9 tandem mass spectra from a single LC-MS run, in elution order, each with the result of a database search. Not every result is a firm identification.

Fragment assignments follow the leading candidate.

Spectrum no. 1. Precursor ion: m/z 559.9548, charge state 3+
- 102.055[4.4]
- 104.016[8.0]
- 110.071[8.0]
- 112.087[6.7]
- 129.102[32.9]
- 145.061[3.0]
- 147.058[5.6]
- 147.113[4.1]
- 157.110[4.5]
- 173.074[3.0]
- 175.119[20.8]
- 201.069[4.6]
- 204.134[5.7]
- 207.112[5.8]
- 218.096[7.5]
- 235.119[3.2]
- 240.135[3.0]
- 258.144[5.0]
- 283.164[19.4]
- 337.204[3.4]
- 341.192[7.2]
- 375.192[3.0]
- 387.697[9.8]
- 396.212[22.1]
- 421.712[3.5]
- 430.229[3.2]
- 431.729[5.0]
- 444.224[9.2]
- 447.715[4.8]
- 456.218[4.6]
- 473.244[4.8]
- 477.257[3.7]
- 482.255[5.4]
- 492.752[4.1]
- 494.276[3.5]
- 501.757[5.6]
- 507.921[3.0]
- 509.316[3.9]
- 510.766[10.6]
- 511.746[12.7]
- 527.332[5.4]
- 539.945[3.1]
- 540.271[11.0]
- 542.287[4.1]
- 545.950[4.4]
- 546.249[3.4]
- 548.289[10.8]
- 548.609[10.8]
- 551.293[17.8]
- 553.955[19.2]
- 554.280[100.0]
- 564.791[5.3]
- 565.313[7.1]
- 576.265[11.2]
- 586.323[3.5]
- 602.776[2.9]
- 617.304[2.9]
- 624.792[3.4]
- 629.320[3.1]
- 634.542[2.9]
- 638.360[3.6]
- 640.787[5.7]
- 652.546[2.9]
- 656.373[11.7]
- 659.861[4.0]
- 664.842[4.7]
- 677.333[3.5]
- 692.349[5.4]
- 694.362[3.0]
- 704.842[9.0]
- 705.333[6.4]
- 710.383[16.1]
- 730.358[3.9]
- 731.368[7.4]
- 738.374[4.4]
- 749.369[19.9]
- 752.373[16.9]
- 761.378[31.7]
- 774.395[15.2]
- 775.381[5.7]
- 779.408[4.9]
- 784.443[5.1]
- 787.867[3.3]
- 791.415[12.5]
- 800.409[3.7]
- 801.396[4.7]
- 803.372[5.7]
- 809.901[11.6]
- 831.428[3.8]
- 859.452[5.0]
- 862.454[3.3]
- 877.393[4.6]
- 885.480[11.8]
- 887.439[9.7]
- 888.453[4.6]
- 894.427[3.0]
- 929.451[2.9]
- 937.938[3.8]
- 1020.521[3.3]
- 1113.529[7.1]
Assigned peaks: 102.055 immonium E, 112.087 immonium R-NH3, 157.110 y1-H2O, 173.074 internal CP-CO, 175.119 y1, 201.069 internal CP, 240.135 internal KE-H2O, 258.144 internal KE, 283.164 y4++, 387.697 y6-NH3++, 396.212 y6++, 444.224 b7++, 447.715 y7++, 477.257 y3-NH3, 492.752 b8++, 507.921 y12+++, 509.316 b4-H2O, 511.746 y8++, 527.332 b4, 548.289 y4-NH3, 553.955 precursor-H2O+++, 554.280 precursor-NH3+++, 576.265 y9++, 617.304 internal PEAYR, 638.360 b5-H2O, 640.787 y10++, 656.373 b5, 677.333 y5-NH3, 694.362 y5, 704.842 y11++, 752.373 b12++, 761.378 y12++, 774.395 y6-NH3, 791.415 y6, 877.393 y7-NH3, 887.439 b7, 894.427 y7, 1113.529 b9
Candidates, best first:
1. RLKEEQCPEAYRR	99%
Error: +0.5 ppm
Share of listed intensity explained: 53%
Observed mass: 1676.843 Da

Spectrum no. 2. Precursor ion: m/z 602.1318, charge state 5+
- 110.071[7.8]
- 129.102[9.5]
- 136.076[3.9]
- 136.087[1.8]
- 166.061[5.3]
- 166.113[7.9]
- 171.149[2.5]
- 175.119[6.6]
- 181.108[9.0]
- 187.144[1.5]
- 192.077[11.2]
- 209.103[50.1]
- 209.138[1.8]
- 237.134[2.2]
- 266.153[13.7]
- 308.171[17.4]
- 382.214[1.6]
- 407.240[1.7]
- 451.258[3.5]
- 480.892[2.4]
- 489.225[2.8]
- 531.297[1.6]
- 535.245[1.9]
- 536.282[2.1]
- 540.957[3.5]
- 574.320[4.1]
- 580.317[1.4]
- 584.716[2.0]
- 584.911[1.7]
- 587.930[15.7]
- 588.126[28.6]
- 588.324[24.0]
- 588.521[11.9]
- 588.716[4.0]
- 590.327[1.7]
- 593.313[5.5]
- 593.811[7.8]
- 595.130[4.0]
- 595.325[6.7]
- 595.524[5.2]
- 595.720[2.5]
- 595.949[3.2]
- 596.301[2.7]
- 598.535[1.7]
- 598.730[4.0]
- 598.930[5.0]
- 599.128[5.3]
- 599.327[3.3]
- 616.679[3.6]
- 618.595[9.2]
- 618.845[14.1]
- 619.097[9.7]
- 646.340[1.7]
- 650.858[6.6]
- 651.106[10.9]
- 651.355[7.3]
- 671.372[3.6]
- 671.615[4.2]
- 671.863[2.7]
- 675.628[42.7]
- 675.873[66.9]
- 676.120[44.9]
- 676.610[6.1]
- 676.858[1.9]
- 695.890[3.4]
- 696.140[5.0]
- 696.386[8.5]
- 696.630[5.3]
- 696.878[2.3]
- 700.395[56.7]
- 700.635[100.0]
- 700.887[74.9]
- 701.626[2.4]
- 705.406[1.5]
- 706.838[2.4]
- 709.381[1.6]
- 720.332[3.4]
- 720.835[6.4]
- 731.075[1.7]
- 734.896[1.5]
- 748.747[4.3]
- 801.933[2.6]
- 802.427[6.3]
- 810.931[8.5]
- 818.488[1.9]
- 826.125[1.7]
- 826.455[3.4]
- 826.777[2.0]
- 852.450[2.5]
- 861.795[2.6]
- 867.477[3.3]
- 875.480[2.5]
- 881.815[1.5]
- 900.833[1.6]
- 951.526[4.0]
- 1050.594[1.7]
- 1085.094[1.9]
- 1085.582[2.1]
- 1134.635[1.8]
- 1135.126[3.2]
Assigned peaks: 110.071 immonium H, 166.113 y2++, 175.119 y1, 181.108 a2, 209.103 b2, 266.153 y4++, 308.171 b3, 382.214 b7++, 407.240 b4, 451.258 y11+++, 531.297 y4, 536.282 b5, 540.957 y14+++, 580.317 b11++, 598.535 precursor-H2O^5, 598.730 precursor-NH3^5, 598.930 precursor-NH3^5 13C, 599.128 precursor-NH3^5 13C2, 599.327 precursor-NH3^5 13C3, 616.679 y16+++, 748.747 y20+++, 801.933 y14-H2O++, 810.931 y14++, 826.125 b23+++, 826.455 b23+++ 13C, 867.477 y23+++
Candidates, best first:
1. AHVVEARPGLEVKPGDRVHLSIDAERR	90%
Error: -1.5 ppm
Share of listed intensity explained: 19%
Observed mass: 3005.623 Da

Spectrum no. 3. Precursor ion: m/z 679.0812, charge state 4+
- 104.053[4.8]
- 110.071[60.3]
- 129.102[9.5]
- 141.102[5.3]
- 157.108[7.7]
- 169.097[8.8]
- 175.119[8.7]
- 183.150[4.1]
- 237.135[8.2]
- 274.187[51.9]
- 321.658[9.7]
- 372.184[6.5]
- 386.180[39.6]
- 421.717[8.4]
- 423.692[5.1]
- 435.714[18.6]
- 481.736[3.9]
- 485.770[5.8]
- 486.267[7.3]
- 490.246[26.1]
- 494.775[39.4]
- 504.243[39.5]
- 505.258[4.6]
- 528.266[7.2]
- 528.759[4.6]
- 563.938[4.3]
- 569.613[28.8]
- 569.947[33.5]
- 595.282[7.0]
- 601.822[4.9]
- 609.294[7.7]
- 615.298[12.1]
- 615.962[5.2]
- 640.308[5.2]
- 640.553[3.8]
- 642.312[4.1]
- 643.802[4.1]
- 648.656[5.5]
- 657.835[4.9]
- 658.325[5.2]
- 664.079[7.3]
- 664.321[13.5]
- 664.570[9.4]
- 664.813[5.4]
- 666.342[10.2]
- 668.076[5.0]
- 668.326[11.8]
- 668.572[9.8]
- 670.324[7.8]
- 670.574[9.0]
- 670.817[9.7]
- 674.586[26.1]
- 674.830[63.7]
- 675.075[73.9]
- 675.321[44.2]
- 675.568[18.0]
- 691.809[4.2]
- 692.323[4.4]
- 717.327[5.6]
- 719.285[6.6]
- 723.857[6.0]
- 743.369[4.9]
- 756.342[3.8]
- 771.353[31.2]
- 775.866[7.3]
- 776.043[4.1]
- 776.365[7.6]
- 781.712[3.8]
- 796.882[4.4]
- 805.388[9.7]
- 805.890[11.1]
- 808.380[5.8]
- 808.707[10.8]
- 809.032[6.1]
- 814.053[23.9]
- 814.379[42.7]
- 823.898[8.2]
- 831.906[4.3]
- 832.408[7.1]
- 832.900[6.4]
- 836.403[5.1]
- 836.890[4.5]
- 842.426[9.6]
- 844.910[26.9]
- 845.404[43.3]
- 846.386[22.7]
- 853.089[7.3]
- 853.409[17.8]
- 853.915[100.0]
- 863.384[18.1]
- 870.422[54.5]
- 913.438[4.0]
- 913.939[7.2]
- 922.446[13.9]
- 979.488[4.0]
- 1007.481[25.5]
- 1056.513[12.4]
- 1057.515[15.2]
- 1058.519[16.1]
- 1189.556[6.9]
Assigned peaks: 110.071 immonium H, 157.108 y1-H2O, 175.119 y1, 237.135 internal VH, 274.187 y2, 321.658 b5++, 372.184 y3-NH3, 386.180 b6++, 435.714 b7++, 485.770 y7-H2O++, 486.267 y7-NH3++, 494.775 y7++, 504.243 b8++, 528.266 b4, 569.613 y13+++, 569.947 y13+++ 13C, 601.822 y9++, 615.298 y14+++, 642.312 b5, 657.835 y10-NH3++, 666.342 y10++, 674.830 precursor-NH3++++, 675.075 precursor-NH3++++ 13C, 675.321 precursor-NH3++++ 13C2, 675.568 precursor-NH3++++ 13C3, 691.809 b11++, 719.285 internal PYDEVD, 723.857 y11++, 756.342 b12++, 771.353 b6, 796.882 y12-NH3++, 805.388 y12++, 805.890 y12++ 13C, 842.426 a7, 844.910 y13-H2O++, 845.404 y13-NH3++, 853.915 y13++, 863.384 b14++, 870.422 b7, 913.438 y14-H2O++, 913.939 y14-NH3++, 922.446 y14++, 979.488 a8, 1007.481 b8
Candidates, best first:
1. RFSHNEVHPYDEVDWTRRDVR	99%
Error: +1.9 ppm
Share of listed intensity explained: 66%
Observed mass: 2712.296 Da

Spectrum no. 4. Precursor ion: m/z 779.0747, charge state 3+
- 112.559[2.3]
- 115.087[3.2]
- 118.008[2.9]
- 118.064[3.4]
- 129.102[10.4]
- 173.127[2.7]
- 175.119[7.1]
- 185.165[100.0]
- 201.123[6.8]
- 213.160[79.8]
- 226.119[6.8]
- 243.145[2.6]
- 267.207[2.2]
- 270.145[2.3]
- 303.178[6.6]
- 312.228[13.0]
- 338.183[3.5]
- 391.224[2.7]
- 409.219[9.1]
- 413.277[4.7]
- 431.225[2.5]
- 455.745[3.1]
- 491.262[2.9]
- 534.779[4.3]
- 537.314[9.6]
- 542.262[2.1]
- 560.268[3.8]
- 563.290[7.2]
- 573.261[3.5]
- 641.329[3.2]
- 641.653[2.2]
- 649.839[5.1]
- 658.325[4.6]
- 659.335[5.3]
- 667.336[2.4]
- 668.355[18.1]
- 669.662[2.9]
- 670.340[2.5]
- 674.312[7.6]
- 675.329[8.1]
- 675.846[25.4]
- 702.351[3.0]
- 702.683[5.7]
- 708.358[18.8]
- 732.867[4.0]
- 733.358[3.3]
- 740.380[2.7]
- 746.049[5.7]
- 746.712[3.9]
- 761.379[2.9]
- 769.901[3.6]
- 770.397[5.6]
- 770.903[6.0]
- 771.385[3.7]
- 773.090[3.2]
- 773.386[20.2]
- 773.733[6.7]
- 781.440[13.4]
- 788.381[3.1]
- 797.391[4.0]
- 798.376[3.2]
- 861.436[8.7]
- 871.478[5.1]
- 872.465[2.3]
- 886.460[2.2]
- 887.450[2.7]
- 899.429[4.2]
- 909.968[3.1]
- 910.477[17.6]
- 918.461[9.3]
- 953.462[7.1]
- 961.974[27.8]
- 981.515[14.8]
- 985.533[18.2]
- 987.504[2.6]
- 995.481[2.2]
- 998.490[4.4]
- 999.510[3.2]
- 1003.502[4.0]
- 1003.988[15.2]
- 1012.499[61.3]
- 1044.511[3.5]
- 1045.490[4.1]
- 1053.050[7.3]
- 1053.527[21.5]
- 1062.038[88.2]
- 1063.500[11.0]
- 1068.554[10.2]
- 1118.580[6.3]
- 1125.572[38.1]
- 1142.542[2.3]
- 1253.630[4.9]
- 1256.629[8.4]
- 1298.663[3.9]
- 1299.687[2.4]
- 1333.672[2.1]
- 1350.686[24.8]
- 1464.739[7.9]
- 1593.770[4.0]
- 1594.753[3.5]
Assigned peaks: 173.127 internal VT-CO, 175.119 y1, 185.165 a2, 201.123 internal VT, 213.160 b2, 226.119 internal PQ, 243.145 internal NK, 312.228 b3, 338.183 y2, 391.224 y6++, 409.219 y3, 413.277 b4, 431.225 internal TSNK, 455.745 y7++, 491.262 y8++, 534.779 y9++, 537.314 y4, 563.290 y10++, 667.336 y12-NH3++, 668.355 y5, 675.846 y12++, 708.358 y19+++, 732.867 y13++, 746.049 y20+++, 781.440 y6, 788.381 y14-H2O++, 797.391 y14++, 861.436 y15++, 910.477 y7, 918.461 y16++, 953.462 y17-NH3++, 961.974 y17++, 981.515 y8, 985.533 b9, 1003.502 y18-H2O++, 1003.988 y18-NH3++, 1012.499 y18++, 1053.527 y19-NH3++, 1062.038 y19++, 1068.554 y9, 1118.580 y20++, 1125.572 y10, 1253.630 y11, 1350.686 y12, 1464.739 y13, 1593.770 y14
Candidates, best first:
1. VIVTSNKENPQGSAEIMKAYR	99%
Error: +0.9 ppm
Share of listed intensity explained: 76%
Observed mass: 2334.202 Da

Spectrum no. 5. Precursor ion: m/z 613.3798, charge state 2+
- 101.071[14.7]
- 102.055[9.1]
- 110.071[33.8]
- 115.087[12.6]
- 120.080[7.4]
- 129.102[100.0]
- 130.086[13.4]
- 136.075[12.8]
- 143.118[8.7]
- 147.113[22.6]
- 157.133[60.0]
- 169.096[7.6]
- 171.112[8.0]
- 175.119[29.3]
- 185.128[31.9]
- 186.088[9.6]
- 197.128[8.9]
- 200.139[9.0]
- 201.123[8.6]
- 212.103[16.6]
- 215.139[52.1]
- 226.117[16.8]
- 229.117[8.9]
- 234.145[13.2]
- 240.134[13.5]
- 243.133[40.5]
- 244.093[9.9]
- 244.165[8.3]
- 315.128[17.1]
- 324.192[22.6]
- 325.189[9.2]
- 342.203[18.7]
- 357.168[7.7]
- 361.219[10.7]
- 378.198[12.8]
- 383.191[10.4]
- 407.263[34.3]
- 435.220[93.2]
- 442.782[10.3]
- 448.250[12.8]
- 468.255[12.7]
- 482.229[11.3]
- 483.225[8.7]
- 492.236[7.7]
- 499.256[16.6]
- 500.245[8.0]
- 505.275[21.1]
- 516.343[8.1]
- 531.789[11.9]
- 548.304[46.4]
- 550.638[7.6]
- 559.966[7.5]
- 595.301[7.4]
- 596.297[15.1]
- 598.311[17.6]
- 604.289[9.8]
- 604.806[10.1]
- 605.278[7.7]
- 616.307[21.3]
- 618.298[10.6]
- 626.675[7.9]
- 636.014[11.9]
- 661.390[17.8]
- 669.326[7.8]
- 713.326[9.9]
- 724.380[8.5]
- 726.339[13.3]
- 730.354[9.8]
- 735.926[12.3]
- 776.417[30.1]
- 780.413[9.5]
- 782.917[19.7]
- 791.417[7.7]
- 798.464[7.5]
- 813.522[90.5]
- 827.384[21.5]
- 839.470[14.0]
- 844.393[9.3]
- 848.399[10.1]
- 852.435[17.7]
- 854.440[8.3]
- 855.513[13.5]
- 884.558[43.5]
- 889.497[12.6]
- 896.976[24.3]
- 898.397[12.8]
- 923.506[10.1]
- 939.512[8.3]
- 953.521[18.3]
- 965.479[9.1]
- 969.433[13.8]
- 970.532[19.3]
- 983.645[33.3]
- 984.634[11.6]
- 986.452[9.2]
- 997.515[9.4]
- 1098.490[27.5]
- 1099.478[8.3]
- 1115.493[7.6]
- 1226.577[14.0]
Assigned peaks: 102.055 a1, 129.102 y1-H2O, 130.086 y1-NH3, 147.113 y1, 215.139 a2, 243.133 b2, 324.192 b3-H2O, 342.203 b3, 407.263 y8++, 442.782 y9++, 813.522 y8, 884.558 y9
Candidates, best first:
1. EIVAPTVAGLKK	90%
Error: +0.7 ppm
Share of listed intensity explained: 26%
Observed mass: 1224.745 Da

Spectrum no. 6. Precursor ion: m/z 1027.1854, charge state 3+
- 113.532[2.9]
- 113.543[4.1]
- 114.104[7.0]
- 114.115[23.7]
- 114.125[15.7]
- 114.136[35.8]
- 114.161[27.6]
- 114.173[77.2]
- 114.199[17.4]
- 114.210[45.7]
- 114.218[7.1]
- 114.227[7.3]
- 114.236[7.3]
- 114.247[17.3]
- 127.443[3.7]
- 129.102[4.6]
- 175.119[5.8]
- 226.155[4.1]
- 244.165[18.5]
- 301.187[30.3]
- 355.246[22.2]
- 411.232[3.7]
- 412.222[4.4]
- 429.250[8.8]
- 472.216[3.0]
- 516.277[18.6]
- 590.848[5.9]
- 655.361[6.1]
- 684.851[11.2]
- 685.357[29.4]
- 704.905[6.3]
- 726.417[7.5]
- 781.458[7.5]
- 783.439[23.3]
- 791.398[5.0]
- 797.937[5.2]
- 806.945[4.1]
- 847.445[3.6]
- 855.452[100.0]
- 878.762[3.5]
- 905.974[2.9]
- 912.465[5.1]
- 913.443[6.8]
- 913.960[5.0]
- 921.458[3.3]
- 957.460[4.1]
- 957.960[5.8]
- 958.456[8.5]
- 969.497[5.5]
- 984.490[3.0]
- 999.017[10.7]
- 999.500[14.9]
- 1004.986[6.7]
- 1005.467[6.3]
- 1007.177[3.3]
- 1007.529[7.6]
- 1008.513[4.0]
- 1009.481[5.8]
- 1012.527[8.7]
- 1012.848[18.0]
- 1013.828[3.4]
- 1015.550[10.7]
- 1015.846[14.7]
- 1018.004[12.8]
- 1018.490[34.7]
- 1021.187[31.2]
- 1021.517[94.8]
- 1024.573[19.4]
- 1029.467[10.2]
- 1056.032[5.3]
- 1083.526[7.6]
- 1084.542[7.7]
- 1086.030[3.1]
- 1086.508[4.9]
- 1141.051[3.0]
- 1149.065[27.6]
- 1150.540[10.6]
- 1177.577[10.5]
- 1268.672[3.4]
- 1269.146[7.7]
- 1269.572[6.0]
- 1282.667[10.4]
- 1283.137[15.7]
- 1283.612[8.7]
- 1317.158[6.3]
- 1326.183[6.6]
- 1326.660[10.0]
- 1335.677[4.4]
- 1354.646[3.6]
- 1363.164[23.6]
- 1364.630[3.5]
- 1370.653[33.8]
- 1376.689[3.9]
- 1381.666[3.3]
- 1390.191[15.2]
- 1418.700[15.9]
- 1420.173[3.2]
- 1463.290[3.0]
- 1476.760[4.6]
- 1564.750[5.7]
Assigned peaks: 129.102 y1-H2O, 226.155 y2-H2O, 244.165 y2, 301.187 y3, 355.246 b3, 412.222 y4-NH3, 429.250 y4, 516.277 y5, 590.848 b10++, 655.361 b11++, 704.905 b12++, 726.417 y7, 781.458 b7, 783.439 y8, 797.937 b13++, 855.452 b14++, 905.974 b15++, 912.465 y9, 969.497 y10, 999.017 b17++, 1021.187 precursor-H2O+++, 1021.517 precursor-NH3+++, 1024.573 b9, 1056.032 b18++, 1083.526 y11, 1084.542 b19++, 1141.051 y21-H2O++, 1149.065 b20++, 1177.577 b21++, 1317.158 b24-H2O++, 1326.183 b24++, 1354.646 y25-NH3++, 1363.164 y25++, 1370.653 y14, 1381.666 b25-NH3++, 1390.191 b25++, 1418.700 b26++
Candidates, best first:
1. VVRPVTEKDREVWDTGENGEGPLSQGPK	99%
Error: -0.9 ppm
Share of listed intensity explained: 48%
Observed mass: 3078.534 Da

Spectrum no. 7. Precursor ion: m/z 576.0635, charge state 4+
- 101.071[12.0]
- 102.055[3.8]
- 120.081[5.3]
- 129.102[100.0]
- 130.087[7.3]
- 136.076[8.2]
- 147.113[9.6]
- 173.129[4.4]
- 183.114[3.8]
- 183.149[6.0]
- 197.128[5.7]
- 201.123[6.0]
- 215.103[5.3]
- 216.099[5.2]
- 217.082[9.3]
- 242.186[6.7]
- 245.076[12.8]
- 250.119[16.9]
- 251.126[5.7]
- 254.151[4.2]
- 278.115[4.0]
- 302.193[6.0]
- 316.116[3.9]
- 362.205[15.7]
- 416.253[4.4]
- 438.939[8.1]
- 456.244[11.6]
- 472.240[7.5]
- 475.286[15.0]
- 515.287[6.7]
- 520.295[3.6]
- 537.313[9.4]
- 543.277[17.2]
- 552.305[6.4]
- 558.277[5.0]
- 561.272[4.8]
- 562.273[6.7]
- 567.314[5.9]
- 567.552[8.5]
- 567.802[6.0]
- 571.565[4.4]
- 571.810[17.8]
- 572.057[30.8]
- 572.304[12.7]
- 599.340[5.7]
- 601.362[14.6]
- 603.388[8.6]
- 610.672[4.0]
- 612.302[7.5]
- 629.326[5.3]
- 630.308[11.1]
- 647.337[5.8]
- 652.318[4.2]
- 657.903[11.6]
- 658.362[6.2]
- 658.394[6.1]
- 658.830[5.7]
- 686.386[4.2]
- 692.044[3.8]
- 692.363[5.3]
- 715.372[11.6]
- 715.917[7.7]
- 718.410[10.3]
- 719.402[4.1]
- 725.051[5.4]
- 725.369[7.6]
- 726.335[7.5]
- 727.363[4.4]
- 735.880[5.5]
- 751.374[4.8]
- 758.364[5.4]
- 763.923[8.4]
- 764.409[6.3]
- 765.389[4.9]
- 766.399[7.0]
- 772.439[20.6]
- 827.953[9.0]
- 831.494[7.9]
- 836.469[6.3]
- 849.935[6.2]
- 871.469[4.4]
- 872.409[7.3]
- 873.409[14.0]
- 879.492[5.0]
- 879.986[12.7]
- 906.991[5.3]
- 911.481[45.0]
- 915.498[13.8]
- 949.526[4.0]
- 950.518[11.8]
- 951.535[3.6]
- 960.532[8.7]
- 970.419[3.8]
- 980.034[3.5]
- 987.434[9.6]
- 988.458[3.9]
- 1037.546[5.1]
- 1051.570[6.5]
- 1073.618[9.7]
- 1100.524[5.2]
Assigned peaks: 101.071 immonium Q, 102.055 immonium E, 129.102 y1-H2O, 130.087 y1-NH3, 147.113 y1, 173.129 internal LS-CO, 183.114 internal LS-H2O, 201.123 internal LS, 215.103 internal VD, 216.099 internal SQ, 217.082 internal DE-CO, 242.186 internal IK, 245.076 internal DE, 302.193 y5++, 316.116 internal DEA, 362.205 y3, 416.253 y7++, 438.939 y11+++, 472.240 b4, 475.286 y4, 515.287 y13+++, 537.313 y9++, 543.277 b5, 571.565 precursor-H2O++++, 571.810 precursor-NH3++++, 572.057 precursor-NH3++++ 13C, 572.304 precursor-NH3++++ 13C2, 601.362 y10++, 603.388 y5, 610.672 y16+++, 612.302 b6-H2O, 630.308 b6, 657.903 y11++, 718.410 y6, 725.051 y19+++, 727.363 b13-NH3++, 735.880 b13++, 758.364 b7, 763.923 y13-NH3++, 772.439 y13++, 827.953 y14-NH3++, 831.494 y7, 836.469 y14++, 849.935 b15++, 871.469 y15-NH3++, 872.409 b8, 879.986 y15++, 906.991 y16-NH3++, 915.498 y16++, 960.532 y8, 970.419 b9-NH3, 980.034 y17++, 987.434 b9, 1037.546 y18++, 1073.618 y9, 1100.524 b10
Candidates, best first:
1. KVDEASQNDIKLELDKLSQK	99%
Error: +1.1 ppm
Share of listed intensity explained: 64%
Observed mass: 2300.225 Da

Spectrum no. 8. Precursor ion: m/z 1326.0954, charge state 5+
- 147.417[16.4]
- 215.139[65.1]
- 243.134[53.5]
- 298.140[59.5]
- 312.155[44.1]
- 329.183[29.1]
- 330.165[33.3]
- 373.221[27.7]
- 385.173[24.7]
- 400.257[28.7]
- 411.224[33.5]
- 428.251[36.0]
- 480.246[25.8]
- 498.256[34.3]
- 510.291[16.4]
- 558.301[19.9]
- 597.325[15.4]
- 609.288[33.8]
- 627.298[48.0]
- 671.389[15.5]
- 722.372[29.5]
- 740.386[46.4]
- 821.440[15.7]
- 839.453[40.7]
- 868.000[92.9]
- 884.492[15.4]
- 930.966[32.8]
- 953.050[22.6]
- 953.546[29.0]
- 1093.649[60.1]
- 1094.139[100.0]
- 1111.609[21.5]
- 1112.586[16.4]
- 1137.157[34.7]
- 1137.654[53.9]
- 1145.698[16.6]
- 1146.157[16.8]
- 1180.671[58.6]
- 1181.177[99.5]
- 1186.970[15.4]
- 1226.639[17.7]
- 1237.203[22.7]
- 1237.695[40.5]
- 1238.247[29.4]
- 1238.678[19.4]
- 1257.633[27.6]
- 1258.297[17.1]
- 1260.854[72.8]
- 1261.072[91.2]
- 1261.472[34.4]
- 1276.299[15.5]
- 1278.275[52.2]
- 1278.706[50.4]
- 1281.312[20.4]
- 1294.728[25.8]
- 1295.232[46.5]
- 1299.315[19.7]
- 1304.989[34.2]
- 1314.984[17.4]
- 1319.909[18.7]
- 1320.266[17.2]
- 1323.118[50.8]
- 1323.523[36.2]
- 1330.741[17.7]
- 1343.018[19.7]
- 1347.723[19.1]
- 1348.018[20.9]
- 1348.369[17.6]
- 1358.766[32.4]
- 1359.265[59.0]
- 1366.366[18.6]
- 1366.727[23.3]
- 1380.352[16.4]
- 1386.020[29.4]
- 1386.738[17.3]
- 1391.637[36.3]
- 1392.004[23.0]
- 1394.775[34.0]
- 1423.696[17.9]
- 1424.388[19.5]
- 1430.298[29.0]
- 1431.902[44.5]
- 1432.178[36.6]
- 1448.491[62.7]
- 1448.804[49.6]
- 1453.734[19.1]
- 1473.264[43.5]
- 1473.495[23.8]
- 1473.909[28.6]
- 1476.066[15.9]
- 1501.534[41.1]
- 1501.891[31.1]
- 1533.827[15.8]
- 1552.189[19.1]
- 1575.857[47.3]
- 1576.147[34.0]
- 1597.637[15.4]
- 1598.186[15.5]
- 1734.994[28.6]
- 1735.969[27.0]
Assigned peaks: no assignments
Candidates, best first: none found
Observed mass: 6625.441 Da

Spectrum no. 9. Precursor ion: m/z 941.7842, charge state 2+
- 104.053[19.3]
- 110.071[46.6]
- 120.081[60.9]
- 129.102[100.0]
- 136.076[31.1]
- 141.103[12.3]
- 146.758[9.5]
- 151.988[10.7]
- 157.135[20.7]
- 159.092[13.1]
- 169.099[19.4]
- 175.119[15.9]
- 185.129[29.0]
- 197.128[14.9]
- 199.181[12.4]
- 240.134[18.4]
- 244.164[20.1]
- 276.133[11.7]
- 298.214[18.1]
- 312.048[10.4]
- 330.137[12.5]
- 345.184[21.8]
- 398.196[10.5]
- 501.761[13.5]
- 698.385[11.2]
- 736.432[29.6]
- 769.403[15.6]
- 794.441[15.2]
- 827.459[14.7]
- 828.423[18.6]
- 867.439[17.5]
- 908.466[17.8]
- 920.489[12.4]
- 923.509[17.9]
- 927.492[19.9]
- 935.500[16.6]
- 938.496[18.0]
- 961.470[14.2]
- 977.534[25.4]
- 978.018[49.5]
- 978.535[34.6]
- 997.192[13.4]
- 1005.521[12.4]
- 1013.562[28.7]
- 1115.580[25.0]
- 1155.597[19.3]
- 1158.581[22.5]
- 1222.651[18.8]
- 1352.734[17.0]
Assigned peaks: no assignments
Candidates, best first: no reliable match
Observed mass: 1881.554 Da

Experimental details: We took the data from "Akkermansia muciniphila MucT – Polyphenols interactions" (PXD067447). Taxonomy: Akkermansia muciniphila ATCC BAA-835. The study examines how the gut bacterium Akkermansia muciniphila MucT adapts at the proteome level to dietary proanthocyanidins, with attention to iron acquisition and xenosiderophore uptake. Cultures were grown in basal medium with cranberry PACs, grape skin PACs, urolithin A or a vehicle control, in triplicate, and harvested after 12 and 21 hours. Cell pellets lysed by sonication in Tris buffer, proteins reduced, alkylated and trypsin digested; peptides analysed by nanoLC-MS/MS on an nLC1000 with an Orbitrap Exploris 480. Recorded for this sample: strain: MucT (ATCC BAA-835); material: cells; medium: basal medium; treatment: vehicle control; time: 21 h. The digesting enzyme was trypsin. The spectra come from Orbitrap Exploris 480, and fragmentation was by HCD.